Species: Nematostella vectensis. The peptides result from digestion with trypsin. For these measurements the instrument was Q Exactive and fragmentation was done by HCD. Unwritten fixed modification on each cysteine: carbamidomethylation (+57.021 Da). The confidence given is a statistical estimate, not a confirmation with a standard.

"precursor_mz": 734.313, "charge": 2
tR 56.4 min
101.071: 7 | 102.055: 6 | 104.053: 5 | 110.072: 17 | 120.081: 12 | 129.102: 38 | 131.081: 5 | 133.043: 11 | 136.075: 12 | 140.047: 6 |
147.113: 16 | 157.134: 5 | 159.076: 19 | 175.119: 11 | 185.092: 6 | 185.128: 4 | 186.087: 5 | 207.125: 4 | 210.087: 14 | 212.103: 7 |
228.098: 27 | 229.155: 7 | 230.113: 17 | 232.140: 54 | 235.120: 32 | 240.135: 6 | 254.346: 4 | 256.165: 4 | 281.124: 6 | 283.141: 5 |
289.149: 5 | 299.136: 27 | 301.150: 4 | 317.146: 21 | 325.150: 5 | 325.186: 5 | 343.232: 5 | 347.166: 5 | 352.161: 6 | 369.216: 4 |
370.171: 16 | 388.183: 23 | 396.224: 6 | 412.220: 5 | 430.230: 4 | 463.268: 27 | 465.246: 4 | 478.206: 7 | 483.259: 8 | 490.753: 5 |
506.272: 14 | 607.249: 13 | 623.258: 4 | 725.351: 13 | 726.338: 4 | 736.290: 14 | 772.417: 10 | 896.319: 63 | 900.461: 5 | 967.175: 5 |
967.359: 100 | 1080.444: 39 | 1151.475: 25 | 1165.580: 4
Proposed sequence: ASSAALACEEMDGR
Estimated confidence: 0.99
Modified residues: only the fixed ones; Molecular formula: C56H94N18O24S2; Monoisotopic mass: 1466.6130 Da; Matched intensity: 62%; Backbone bonds with an ion: 11 of 13; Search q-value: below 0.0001; Source protein: RRM domain-containing protein (NEMVEDRAFT_v1g163860, A7RXI1); Species: Nematostella vectensis; Order not fixed by the main ion series: A1-S2, S3-A4
Fragment matches:
| m/z | ion |
|---|---|
| 102.055 | immonium E |
| 104.053 | immonium M |
| 131.081 | a2 |
| 133.043 | immonium C(cam) |
| 157.134 | AL-CO internal |
| 159.076 | b2 |
| 175.119 | y1 |
| 185.128 | AL internal |
| 212.103 | SAA-H2O internal |
| 228.098 | b3-H2O |
| 230.113 | SAA internal |
| 232.140 | y2 |
| 256.165 | AAL internal |
| 289.149 | a4 |
| 299.136 | b4-H2O |
| 317.146 | b4 |
| 347.166 | y3 |
| 370.171 | b5-H2O |
| 388.183 | b5 |
| 478.206 | y4 |
| 483.259 | b6-H2O |
| 607.249 | y5 |
| 736.290 | y6 |
| 896.319 | y7 |
| 967.359 | y8 |
| 1080.444 | y9 |
| 1151.475 | y10 |